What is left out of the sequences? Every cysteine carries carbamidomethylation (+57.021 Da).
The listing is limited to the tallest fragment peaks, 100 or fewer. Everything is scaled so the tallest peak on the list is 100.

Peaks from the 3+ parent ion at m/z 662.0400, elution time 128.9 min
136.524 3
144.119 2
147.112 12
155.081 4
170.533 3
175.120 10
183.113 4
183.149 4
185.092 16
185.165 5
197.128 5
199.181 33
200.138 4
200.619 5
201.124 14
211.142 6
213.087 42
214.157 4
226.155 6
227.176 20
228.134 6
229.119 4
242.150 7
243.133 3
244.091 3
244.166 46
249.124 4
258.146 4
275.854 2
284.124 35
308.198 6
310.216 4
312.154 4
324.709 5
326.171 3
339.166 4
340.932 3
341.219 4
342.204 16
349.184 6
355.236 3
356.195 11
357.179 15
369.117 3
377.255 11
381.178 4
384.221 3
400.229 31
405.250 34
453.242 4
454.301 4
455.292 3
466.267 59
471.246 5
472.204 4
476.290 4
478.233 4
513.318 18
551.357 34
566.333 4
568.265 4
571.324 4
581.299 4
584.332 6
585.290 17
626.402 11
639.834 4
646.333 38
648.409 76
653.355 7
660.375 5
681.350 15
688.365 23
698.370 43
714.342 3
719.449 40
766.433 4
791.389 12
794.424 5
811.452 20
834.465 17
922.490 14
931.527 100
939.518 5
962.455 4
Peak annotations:
y1 +K 147.11
y2 +P 244.17
y4 +PI 454.30
y5 +P 551.36
y6 +P 648.41
y6²⁺ 324.71
y7 +A 719.45
y8 +D 834.47
y9 +P 931.53
y9²⁺ 466.27
b2 +LL 227.18
b3 +D 342.20
b4 +L 455.29
b5 +E 584.33
b6 +N 698.37
b7 +I 811.45
b8 +Q 939.52
y2-H2O 226.16
b6-NH3 681.35
b7-NH3 794.42
b8-NH3 922.49
a2 199.18
internal-PD-CO 185.09
internal-NI-CO 200.14
internal-LD-CO 201.12
internal-PD 213.09
internal-IQ-CO 214.16
internal-NI 228.13
internal-LD 229.12
internal-IQ 242.15
internal-LE 243.13
internal-EN 244.09
internal-PDA 284.12
internal-PPI 308.20
internal-IPD 326.17
internal-LEN-H2O 339.17
internal-IQI 355.24
internal-NIQ 356.20
internal-LEN 357.18
internal-PDAP 381.18
internal-PPPI 405.25
internal-LDLE 471.25
internal-DLEN 472.20
internal-PDAPP 478.23
Proposed sequence: LLDLENIQIPDAPPPIPK picked at isotope +1
Est. probability: 70%
Other possibilities: LLDLENIQ(deam)IPDAPPPIPK [20%]
From protein: Engulfment and cell motility protein 1 (ELMO1, Q92556); Precursor neutral mass: 1983.098 Da (M+1 peak)

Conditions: The biological source of the sample is Homo sapiens. The sample was digested using trypsin. Ion dissociation was performed by HCD.